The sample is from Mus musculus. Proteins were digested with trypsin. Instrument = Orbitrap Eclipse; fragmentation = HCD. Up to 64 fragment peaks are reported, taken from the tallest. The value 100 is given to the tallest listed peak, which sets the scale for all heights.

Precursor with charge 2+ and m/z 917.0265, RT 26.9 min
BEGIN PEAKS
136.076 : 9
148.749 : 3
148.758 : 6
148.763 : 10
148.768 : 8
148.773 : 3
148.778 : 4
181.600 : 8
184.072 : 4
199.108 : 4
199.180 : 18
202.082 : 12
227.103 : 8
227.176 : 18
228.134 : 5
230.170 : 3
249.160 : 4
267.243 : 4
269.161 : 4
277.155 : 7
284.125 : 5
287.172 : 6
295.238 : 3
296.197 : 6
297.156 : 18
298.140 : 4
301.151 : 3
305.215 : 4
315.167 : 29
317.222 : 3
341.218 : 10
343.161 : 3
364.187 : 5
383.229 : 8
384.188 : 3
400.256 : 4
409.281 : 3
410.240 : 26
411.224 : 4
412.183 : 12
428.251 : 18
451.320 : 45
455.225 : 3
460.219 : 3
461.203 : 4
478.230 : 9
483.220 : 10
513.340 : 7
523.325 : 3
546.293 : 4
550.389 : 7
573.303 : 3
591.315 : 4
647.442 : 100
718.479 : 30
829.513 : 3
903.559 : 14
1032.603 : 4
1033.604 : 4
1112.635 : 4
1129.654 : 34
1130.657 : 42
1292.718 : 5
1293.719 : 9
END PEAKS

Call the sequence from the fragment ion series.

Precursor at m/z 917.0265 and 2+, hence neutral mass 1832.038 Da.

With water plus a proton (19.018) as the starting point, the y ladder from the C-terminus reads:
y1 451.320: +432.302 = K(+304.21)
y2 550.389: +99.069 = V
y3 647.442: +97.053 = P
y4 718.479: +71.037 = A
y6 903.559: +185.080 = a gap that could be A + N, or G + Q
y7 1032.603: +129.044 = E
y8 1129.654: +97.051 = P
y9 1292.718: +163.064 = Y
Delta (MH+ - last y): 540.33 = residues left unassigned

Reading the b ions from the N-terminus, with a proton (1.007) as the start:
b2 227.176: +226.169 = possibly L/I + L/I
b3 341.218: +114.042 = N
b4 428.251: +87.033 = S

Between the cleavages of b 428.251 and y 1292.718, by the precursor mass: 113.08 = L/I

Reading, N- to C-terminus: <226.169>NSLYPE<185.080>APVK(+304.21) (unresolved stretches are given as masses). L = Leu or Ile.

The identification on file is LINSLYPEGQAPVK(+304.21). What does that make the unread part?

226.169 = LI (calculated 226.168)
185.080 = GQ (calculated 185.080)
The whole peptide comes to 1832.037 Da, against 1832.038 measured.

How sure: 99%
Fragment ions:
* 647.442 = y3
* 451.320 = y1
* 1130.657 = y8 isotope
* 1129.654 = y8
* 718.479 = y4
* 315.167 = internal INS
* 410.240 = b4-H2O
* 199.180 = a2
* 227.176 = b2
* 297.156 = internal QAP
* 428.251 = b4
* 903.559 = y6
* 412.183 = internal PEGQ
* 202.082 = internal NS
* 483.220 = internal PEGQA
* 341.218 = b3
* 478.230 = internal NSLY
* 136.076 = Imm-Y
* 227.103 = internal PE
* 550.389 = y2
* 277.155 = internal LY
* 284.125 = internal PEG
* 364.187 = internal SLY
* 1292.718 = y9
* 228.134 = internal IN
* 199.108 = internal PE-CO
* 400.256 = a4
* 1033.604 = y7 isotope
* 184.072 = internal NS-H2O
* 249.160 = internal LY-CO
* 1112.635 = y8-NH3
* 305.215 = cleaved tag
* 1032.603 = y7
* 411.224 = b4-NH3
* 523.325 = b5-H2O
* 829.513 = y5-NH3